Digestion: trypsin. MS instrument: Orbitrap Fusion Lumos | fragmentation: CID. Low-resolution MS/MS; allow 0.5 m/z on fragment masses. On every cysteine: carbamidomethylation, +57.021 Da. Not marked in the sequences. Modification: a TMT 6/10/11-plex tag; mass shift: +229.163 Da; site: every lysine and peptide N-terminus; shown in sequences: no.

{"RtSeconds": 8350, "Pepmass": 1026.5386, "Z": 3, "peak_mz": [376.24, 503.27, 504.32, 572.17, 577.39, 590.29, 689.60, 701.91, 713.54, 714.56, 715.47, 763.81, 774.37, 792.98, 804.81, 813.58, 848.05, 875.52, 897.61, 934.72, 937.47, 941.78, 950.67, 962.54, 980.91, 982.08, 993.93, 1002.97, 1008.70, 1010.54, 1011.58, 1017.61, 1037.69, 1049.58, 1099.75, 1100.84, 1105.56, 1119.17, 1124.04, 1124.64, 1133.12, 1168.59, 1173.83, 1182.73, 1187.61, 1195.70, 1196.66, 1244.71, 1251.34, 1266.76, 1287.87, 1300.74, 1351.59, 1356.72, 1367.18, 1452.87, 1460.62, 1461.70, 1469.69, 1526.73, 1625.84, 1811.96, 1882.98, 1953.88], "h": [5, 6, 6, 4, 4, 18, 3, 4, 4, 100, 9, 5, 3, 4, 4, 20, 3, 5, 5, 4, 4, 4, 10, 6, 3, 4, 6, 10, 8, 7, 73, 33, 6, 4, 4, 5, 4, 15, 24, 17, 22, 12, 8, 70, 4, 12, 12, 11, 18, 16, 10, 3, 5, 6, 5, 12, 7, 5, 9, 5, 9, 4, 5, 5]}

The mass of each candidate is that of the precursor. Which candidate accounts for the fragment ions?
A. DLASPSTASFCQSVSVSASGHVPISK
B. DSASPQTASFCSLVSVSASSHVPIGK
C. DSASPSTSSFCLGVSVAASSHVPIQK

Best fit: C
b and y ions that find a matching peak: 8 for A, 13 for B and 32 for C.

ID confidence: confident, 99%
Peak identities:
714.56	y4
1182.73	b22^2
1124.04	b21-H2O^2
1133.12	b21^2
813.58	y5
590.29	b4
1124.64	y8
1266.76	y10
1195.70	y9
1168.59	a10
1452.87	y12
1244.71	y22^2
950.67	y6
1287.87	b24^2
1625.84	b14
715.47	y4 13C
1469.69	b12
1173.83	b22-H2O^2
1037.69	y7
1356.72	b11
962.54	b8
504.32	y2
503.27	b3
1367.18	y25^2
1526.73	b13
763.81	b13^2
875.52	b7
897.61	b16-H2O^2
1351.59	b25^2
376.24	y1
1953.88	b18
1882.98	b17
1811.96	b16
941.78	y16^2
848.05	b15-H2O^2
774.37	b6